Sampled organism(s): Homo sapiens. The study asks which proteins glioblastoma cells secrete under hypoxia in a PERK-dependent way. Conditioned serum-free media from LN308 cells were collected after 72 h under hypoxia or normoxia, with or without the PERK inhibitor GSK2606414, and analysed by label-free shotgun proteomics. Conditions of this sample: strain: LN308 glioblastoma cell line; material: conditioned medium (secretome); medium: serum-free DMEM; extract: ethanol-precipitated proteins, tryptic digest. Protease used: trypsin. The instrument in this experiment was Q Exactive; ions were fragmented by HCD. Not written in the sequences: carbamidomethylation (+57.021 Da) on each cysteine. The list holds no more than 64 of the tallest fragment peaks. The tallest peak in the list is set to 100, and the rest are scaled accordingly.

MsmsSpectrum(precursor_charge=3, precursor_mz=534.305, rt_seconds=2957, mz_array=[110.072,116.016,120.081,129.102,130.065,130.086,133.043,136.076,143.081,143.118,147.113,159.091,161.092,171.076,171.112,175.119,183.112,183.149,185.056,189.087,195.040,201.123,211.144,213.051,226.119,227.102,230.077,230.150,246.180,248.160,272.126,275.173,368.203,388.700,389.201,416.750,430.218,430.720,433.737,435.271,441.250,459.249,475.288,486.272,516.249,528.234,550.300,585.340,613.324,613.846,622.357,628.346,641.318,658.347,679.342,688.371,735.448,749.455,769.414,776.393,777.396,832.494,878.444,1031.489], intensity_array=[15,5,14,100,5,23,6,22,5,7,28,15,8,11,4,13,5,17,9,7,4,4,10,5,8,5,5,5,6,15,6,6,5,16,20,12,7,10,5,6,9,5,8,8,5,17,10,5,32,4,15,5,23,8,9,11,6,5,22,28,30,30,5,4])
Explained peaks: 147.11 is y1 +K, 248.16 is y2 +T, 475.29 is y5 +GAV, 622.36 is y6 +F, 735.45 is y7 +L, 832.49 is y8 +P, 416.75 is y8^2, 368.20 is b3 +[+26.0157]-RGQ, 528.23 is b4 +C, 641.32 is b5 +I, 769.41 is b6 +K, 433.74 is b7^2 +P, 129.10 is y1-H2O, 130.09 is y1-NH3, 230.15 is y2-H2O, 201.12 is y4-NH3^2, 613.32 is a5, 486.27 is internal PLFGA, 585.34 is internal PLFGAV, 120.08 is F immonium, 133.04 is C(cam) immonium
Putative peptide: [+26.0157]-RGQCIKPLFGAVTK
Confidence: 85%
Competing matches: other (15%)
Intensity explained: 49%
Cleavages seen: 9 of 13
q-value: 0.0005
Protein: Fibrillin-1 (FBN1, P35555)
Species: Homo sapiens
Observed mass: 1599.893 Da
Order taken from the database: R1-Q3, G10-V12